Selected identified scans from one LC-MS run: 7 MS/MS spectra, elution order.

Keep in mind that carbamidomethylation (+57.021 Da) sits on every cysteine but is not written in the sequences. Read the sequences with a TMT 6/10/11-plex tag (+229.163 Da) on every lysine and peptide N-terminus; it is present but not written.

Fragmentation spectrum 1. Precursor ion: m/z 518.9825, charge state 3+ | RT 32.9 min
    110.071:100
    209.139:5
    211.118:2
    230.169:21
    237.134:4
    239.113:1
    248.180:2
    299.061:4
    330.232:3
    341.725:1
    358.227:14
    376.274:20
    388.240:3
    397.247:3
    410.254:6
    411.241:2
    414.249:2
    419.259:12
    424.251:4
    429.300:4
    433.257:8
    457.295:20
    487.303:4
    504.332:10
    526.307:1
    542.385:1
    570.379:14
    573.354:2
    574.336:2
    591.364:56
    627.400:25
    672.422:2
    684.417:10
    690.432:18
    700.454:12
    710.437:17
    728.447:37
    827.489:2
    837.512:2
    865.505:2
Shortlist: {"QVLGTHVSQK": 0.99}
Mass error: -2.5 ppm
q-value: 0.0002
Annotation:
immonium H	110.071
internal-HV-CO	209.139
internal-TH-CO	211.118
tag ion	230.169
internal-HV	237.134
internal-TH	239.113
a1+	330.232
b1+	358.227
y1+	376.274
y5++	414.249
b6-H2O++	424.251
a2+	429.300
b6++	433.257
b2+	457.295
y2-NH3+	487.303
y2+	504.332
b8++	526.307
a3+	542.385
b3+	570.379
y3-H2O+	573.354
y3-NH3+	574.336
y3+	591.364
b4+	627.400
y4-H2O+	672.422
y4+	690.432
a5+	700.454
b5-H2O+	710.437
b5+	728.447
y5+	827.489
a6+	837.512
b6+	865.505

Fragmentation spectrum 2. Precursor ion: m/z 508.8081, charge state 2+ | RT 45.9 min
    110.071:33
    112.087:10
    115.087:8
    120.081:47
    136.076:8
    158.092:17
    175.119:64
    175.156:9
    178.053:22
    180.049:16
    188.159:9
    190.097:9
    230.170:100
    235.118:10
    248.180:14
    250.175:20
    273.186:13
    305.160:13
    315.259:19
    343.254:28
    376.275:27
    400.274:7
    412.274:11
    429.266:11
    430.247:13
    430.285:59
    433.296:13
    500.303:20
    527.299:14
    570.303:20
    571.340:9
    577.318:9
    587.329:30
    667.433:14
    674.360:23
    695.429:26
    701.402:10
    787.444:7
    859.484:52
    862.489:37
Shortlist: {"LSPPAFR": 0.90}
Mass error: -0.1 ppm
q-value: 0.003
Annotation:
immonium R-NH3	112.087
immonium F	120.081
y1-NH3+	158.092
y1+	175.119
tag ion	230.170
y2-NH3+	305.160
a1+	315.259
b1+	343.254
b2-H2O+	412.274
b2+	430.285
y5-NH3+	570.303
y5+	587.329
a5+	667.433
y6+	674.360
b5+	695.429

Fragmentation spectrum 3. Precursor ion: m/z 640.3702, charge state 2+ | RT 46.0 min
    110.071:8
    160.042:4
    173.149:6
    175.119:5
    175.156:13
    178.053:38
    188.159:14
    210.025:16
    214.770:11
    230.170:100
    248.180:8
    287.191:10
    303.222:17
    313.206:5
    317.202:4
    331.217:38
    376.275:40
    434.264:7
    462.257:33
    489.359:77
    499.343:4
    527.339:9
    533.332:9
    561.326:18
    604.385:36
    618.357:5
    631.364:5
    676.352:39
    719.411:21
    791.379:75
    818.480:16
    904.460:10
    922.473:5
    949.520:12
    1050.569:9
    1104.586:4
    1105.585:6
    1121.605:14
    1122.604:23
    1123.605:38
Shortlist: {"TMVDDLK": 0.99}
Mass error: -0.1 ppm
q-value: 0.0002
Annotation:
tag ion	230.170
a1+	303.222
b1+	331.217
y1+	376.275
a2+	434.264
b2+	462.257
y2+	489.359
a3+	533.332
b3+	561.326
y3+	604.385
precursor-H2O++	631.364
b4+	676.352
y4+	719.411
b5+	791.379
y5+	818.480
b6+	904.460
y6+	949.520

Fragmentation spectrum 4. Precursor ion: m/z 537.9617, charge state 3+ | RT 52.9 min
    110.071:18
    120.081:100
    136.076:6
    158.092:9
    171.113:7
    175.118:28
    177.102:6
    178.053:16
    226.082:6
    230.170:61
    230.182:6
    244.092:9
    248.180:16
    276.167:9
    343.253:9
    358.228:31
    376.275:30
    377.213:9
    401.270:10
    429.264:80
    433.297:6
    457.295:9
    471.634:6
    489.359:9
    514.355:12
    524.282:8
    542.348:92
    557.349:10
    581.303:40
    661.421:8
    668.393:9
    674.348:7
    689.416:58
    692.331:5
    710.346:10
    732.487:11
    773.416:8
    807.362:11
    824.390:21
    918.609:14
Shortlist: {"QALFVNEGFTTR": 0.99}
Mass error: +0.8 ppm
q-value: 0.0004
Annotation:
immonium F	120.081
y1-NH3+	158.092
y1+	175.118
internal-NE-H2O	226.082
tag ion	230.170
internal-NE	244.092
y2+	276.167
b1+	358.228
y3+	377.213
a2+	401.270
b2+	429.264
a3+	514.355
y4+	524.282
b3+	542.348
y5+	581.303
a4+	661.421
b4+	689.416
y6-H2O+	692.331
y6+	710.346
y7-NH3+	807.362
y7+	824.390

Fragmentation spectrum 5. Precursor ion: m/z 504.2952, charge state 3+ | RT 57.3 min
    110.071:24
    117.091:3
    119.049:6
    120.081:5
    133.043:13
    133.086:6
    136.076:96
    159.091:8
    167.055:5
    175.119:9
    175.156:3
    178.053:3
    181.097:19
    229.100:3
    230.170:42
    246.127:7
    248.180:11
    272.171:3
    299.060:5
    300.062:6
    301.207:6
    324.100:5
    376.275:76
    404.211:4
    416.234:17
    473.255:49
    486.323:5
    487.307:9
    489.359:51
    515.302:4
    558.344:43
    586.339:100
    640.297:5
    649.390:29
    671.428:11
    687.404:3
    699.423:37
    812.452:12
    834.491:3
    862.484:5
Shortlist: {"ADGLIYCLK": 0.99}
Mass error: +0.5 ppm
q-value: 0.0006
Source protein: Tyrosine-protein kinase ZAP-70 (ZAP70, P43403)
Annotation:
immonium C(cam)	133.043
immonium Y	136.076
tag ion	230.170
b1+	301.207
internal-YC	324.100
y1+	376.275
b2+	416.234
b3+	473.255
y2+	489.359
a4+	558.344
b4+	586.339
y3+	649.390
a5+	671.428
b5+	699.423
y4+	812.452
a6+	834.491
b6+	862.484

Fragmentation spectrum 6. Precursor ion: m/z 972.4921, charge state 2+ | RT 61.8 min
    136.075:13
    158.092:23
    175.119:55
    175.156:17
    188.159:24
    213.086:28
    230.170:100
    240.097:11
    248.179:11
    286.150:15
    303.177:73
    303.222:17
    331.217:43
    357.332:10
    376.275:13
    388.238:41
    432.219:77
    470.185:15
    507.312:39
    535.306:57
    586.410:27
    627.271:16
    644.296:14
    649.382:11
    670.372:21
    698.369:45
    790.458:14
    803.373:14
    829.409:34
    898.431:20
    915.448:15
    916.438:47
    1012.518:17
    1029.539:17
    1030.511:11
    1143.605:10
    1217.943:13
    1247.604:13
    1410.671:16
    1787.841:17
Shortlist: {"TGFYMSLIGTPDEQR": 0.99}
Mass error: +1.8 ppm
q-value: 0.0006
Annotation:
immonium Y	136.075
y1-NH3+	158.092
y1+	175.119
internal-PD	213.086
tag ion	230.170
y2-NH3+	286.150
y2+	303.177
a1+	303.222
b1+	331.217
b2+	388.238
y3+	432.219
internal-PDEQ	470.185
a3+	507.312
b3+	535.306
y5-NH3+	627.271
y5+	644.296
a4+	670.372
b4+	698.369
b5+	829.409
b6-H2O+	898.431
y8+	915.448
b6+	916.438

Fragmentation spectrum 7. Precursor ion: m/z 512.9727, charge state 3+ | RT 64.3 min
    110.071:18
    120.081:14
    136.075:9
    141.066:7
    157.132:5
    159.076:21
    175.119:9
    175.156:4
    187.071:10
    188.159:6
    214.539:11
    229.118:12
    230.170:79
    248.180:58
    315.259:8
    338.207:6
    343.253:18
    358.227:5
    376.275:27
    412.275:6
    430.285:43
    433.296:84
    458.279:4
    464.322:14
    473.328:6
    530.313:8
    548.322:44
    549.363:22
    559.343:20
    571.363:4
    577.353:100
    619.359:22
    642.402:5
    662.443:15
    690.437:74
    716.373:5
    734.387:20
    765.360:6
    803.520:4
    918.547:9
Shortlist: {"ISFLIDADGK": 0.99}
Mass error: -0.1 ppm
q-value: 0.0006
Annotation:
immonium F	120.081
internal-DA-CO	159.076
internal-DA	187.071
internal-ID	229.118
tag ion	230.170
a1+	315.259
b1+	343.253
y1+	376.275
b2-H2O+	412.275
b2+	430.285
y2+	433.296
y3-H2O+	530.313
y3+	548.322
a3+	549.363
b3-H2O+	559.343
b3+	577.353
y4+	619.359
a4+	662.443
b4+	690.437
y5-H2O+	716.373
y5+	734.387
b5+	803.520
b6+	918.547

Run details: Proteolytic enzyme: trypsin.